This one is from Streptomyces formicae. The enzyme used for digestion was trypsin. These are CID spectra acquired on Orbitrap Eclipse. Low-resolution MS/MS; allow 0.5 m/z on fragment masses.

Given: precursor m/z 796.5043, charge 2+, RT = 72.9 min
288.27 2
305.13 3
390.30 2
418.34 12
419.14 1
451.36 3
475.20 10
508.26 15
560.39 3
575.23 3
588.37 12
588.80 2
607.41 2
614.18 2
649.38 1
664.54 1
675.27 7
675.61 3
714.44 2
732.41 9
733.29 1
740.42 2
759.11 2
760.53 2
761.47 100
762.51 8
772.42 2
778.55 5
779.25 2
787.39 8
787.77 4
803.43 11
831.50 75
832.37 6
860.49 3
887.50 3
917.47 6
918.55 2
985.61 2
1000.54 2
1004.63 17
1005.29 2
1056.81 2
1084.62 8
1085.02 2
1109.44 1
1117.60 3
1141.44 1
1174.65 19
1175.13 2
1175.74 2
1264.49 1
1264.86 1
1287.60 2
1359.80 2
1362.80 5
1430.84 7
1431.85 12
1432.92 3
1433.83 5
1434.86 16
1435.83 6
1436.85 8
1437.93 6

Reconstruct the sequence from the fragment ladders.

Precursor m/z = 796.5043, charge = 2+, neutral mass = 1590.994 Da.

Series: y; read from: C-terminus; start: water plus a proton (19.018):
y1 451.36: +432.34 = K(+304.21)
y2 508.26: +56.90 = G
y3 607.41: +99.15 = V
y5 761.47: +154.06 = possibly G + P
y6 860.49: +99.02 = V
y7 917.47: +56.98 = G
y8 1004.63: +87.16 = S
y9 1117.60: +112.97 = L/I
y10 1174.65: +57.05 = G
Beyond the last y ion, up to the whole peptide (MH+): 417.35 = L/I with the terminal +304.21

The b series goes from the N-terminus, and its starting value is a proton (1.007):
b1 418.34: +417.33 = L/I with the terminal +304.21
b2 475.20: +56.86 = G
b3 588.37: +113.17 = L/I
b4 675.27: +86.90 = S
b5 732.41: +57.14 = G
b6 831.50: +99.09 = V
b8 985.61: +154.11 = possibly G + P
b9 1084.62: +99.01 = V
Gap between the last b ion and the whole peptide (MH+, less water): 489.37 = possibly G + K(+304.21)

Combined: [+304.2071]-LGLSGV[gap 154.11]VGK[+304.2071]. These steps give only the mass of each gap. Any L could be I.

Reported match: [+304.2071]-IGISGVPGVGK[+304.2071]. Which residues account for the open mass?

PG accounts for the 154.11 gap (calc. 154.074).
Its calculated mass is 1590.995 Da, and the precursor gives 1590.994.

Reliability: 0.99
Matched peaks: 761.47 = y5 | 831.50 = b6 | 1174.65 = y10 | 1004.63 = y8 | 508.26 = y2 | 588.37 = b3 | 418.34 = b1 | 803.43 = a6 | 475.20 = b2 | 732.41 = b5 | 762.51 = y5 13C | 1084.62 = b9 | 787.39 = precursor-H2O++ | 675.27 = b4 | 832.37 = b6 13C | 917.47 = y7 | 1117.60 = y9 | 451.36 = y1 | 560.39 = a3 | 860.49 = y6 | 985.61 = b8 | 714.44 = b5-H2O | 918.55 = y7 13C | 390.30 = a1 | 607.41 = y3 | 419.14 = b1 13C | 733.29 = b5 13C